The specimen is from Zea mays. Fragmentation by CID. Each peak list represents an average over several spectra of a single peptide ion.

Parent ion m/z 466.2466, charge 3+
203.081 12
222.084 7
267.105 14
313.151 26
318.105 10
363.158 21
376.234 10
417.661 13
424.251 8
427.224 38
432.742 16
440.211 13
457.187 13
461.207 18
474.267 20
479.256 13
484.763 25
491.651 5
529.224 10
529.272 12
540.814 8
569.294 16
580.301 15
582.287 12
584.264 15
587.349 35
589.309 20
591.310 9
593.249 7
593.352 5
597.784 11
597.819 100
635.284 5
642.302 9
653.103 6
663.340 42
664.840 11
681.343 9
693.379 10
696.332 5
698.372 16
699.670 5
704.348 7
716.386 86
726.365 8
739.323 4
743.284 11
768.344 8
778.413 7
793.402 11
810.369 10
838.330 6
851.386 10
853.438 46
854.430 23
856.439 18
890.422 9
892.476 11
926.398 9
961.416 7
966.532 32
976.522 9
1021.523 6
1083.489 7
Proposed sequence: AMDIIHELGLER
Conf.: 0.99
Mods: none | Elemental formula: C60H101N17O19S | Calculated monoisotopic mass: 1395.7180 Da | Bonds covered: 8 of 11
Annotated peaks:
* 597.819 = y10++
* 716.386 = y6
* 853.438 = y7
* 663.340 = y11++
* 427.224 = y7++
* 587.349 = y5
* 966.532 = y8
* 854.430 = y7 13C
* 474.267 = y4
* 589.309 = y10-NH3++
* 698.372 = y6-H2O
* 267.105 = HE internal
* 479.256 = DIIH internal
* 203.081 = b2
* 318.105 = b3
* 810.369 = b7
* 681.343 = b6